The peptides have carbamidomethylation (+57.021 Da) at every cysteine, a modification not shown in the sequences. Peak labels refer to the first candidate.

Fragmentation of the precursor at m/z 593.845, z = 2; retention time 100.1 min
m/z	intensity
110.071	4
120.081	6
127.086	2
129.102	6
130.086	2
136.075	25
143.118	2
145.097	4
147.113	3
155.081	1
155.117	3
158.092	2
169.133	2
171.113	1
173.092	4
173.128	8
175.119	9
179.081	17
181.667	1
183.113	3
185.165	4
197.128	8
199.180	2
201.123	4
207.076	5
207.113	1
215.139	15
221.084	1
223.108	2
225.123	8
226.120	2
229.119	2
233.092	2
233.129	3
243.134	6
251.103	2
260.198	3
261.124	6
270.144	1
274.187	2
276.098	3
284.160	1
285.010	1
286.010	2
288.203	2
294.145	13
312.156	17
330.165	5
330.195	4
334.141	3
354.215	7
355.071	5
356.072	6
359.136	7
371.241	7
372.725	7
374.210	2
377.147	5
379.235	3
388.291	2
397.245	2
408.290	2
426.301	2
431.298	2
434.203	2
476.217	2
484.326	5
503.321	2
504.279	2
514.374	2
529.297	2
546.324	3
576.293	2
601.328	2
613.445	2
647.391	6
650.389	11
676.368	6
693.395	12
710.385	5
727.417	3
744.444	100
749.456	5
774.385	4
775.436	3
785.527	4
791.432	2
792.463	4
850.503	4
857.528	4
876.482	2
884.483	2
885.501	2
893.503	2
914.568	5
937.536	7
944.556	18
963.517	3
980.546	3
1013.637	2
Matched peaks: imm. Y (136.075) | y1-17 (158.092) | PV-28 internal (169.133) | LS-28 internal (173.128) | y1 (175.119) | LS-18 internal (183.113) | PV internal (197.128) | LS internal (201.123) | a2 (215.139) | b2-18 (225.123) | PY-28 internal (233.129) | b2 (243.134) | PY internal (261.124) | y2 (274.187) | b3-18 (312.156) | b3 (330.165) | y3-17 (354.215) | y3 (371.241) | y6^2 (372.725) | IPY internal (374.210) | y4 (484.326) | y5 (647.391) | y6-17 (727.417) | y6 (744.444) | y7 (857.528) | y8 (944.556)
Hits:
#1 ELSIPYLPVR (0.99)
Molecular formula: C56H91N13O15; Calculated mass: 1185.6758 Da; Bonds covered: 8 of 9; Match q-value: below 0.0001; Protein: Multifunctional 2-oxoglutarate metabolism enzyme (kgd, P9WIS5); Organism: Mycobacterium tuberculosis; Neutral mass: 1185.675 Da

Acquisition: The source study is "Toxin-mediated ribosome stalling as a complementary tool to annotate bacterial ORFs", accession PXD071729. Species sampled: Mycobacterium tuberculosis H37Rv. The proteins had been digested by trypsin. Run on Orbitrap Eclipse.